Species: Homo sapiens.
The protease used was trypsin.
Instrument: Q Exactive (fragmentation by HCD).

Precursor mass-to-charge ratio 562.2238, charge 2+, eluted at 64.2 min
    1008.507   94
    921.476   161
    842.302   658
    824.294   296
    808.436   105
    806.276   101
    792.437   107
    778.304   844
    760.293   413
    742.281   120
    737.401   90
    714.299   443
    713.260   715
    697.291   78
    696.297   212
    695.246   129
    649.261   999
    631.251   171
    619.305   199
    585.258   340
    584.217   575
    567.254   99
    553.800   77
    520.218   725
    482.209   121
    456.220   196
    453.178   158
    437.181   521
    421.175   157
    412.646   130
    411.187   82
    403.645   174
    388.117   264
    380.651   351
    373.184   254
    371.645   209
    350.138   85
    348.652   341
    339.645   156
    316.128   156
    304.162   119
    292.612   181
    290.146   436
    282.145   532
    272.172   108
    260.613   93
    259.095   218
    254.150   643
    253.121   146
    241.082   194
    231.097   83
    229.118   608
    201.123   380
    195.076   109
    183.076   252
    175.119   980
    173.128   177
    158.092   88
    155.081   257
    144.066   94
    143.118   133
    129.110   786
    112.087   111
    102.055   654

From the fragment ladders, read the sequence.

The precursor, m/z 562.2238 with charge state 2+, has neutral mass 1122.433 Da.

y ladder (C-terminus first), start = water + proton (19.018):
y1 175.119: +156.101 = R
y2 290.146: +115.027 = D
y3 437.181: +147.035 = M(+15.99)
y4 584.217: +147.036 = M(+15.99)
y5 713.260: +129.043 = E
y6 842.302: +129.042 = E
Between the last y ion and the whole peptide (MH+): 281.14 = residues left unassigned

b ions: N-terminus first, starting mass one proton (1.007):
b ion 183.076: +182.069 = residues left unassigned
b ion 282.145: +99.069 = V
b ion 411.187: +129.042 = E

That gives (182.069 Da)VEEM(+15.99)M(+15.99)DR; these steps do not settle the rest.

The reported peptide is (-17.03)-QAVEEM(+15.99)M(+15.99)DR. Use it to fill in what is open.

(-17.03)-QA accounts for the 182.069 gap (calc. 182.069).
The peptide's calculated mass is 1122.432 Da.

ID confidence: confident
Fragment ions:
102.055 → imm(E)
112.087 → imm(R-NH3)
155.081 → a2
158.092 → y1-NH3
175.119 → y1
183.076 → b2
254.150 → a3
260.613 → y4-CH4SO²⁺
282.145 → b3
290.146 → y2
292.612 → y4²⁺
373.184 → y3-CH4SO
411.187 → b4
412.646 → y6-H2O²⁺
437.181 → y3
520.218 → y4-CH4SO
584.217 → y4
649.261 → y5-CH4SO
695.246 → y5-H2O
713.260 → y5
778.304 → y6-CH4SO
824.294 → y6-H2O
842.302 → y6